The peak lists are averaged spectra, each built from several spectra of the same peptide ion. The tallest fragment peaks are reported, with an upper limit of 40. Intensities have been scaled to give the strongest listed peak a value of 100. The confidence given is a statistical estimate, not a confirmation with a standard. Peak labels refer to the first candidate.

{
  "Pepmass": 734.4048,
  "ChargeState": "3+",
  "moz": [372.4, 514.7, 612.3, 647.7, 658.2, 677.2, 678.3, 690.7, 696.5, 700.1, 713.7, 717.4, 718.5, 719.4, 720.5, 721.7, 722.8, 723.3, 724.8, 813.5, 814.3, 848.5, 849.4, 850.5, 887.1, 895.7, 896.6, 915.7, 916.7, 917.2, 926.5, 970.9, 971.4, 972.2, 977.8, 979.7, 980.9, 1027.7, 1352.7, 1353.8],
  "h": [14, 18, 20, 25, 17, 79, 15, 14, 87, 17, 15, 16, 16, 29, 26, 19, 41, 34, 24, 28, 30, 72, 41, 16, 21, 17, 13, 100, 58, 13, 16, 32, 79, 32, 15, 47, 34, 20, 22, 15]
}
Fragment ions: 372.4 b3 | 677.2 y13++ | 696.5 y19+++ | 719.4 b6-NH3 | 813.5 y15++ | 887.1 y16++ | 915.7 y17++ | 926.5 y9 | 977.8 b18++ | 979.7 y18++ | 1027.7 y10 | 1352.7 y13 | 1353.8 y13 iso1
Proposed sequence: DKQGFC(+57.02)IPVETGKPGLLLTK
Estimated confidence: fairly high, 90%
Share of listed intensity explained: 40% | Source protein: Long-chain fatty acid transport protein 5 (Slc27a5, Q9ES38) | Order not fixed by the main ion series: C6-I7, P8-E10, G12-L18, T19-K20

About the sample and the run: The sample was sourced from Rattus norvegicus. Tandem mass spectra were obtained by CID. Fragment m/z values are accurate only to about 0.5.